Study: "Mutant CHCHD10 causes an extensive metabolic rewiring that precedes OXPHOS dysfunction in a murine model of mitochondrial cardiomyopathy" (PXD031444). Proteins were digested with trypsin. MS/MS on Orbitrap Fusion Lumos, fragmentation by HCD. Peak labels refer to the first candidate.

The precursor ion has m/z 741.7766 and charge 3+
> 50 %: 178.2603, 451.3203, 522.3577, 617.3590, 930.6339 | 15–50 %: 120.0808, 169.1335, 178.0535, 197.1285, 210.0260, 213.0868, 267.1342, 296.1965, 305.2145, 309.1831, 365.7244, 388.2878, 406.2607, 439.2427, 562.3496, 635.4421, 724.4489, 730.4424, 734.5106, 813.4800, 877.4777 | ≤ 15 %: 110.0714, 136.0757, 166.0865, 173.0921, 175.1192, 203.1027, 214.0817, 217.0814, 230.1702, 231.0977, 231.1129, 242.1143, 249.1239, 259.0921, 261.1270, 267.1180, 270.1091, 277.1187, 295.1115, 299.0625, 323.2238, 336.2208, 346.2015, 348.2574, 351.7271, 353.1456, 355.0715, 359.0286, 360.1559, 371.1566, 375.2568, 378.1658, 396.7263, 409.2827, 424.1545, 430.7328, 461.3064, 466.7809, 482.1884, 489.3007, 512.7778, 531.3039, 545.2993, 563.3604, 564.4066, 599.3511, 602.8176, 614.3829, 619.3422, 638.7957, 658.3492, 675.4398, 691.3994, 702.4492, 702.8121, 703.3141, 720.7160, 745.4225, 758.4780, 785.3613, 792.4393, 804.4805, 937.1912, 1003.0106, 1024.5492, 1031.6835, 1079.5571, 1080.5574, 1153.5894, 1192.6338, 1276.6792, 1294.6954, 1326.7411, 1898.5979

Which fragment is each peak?
451.3203 y1
522.3577 y2
635.4421 y3
734.5106 y4
930.6339 y6
1031.6835 y7
217.0814 b2
1079.5571 b7
1192.6338 b8
270.1091 b3-H2O
371.1566 b4-H2O
296.1965 internal PVV
409.2827 internal PVVL
675.4398 internal EK(tmtpro)L
691.3994 internal EEK(tmtpro)
792.4393 internal TEEK(tmtpro)
804.4805 internal EEK(tmtpro)L
305.2145 cleaved tag
1080.5574 b7 M+1

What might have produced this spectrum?
ESATEEK(tmtpro)LTPVVLAK(tmtpro), 0.99

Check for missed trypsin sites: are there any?
Cleavage was missed after K7, for a total of 1.

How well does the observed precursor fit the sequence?
Error +2.7 ppm vs. calculated m/z 741.7746.

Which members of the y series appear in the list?
y1, y2, y3, y4, y6 and y7.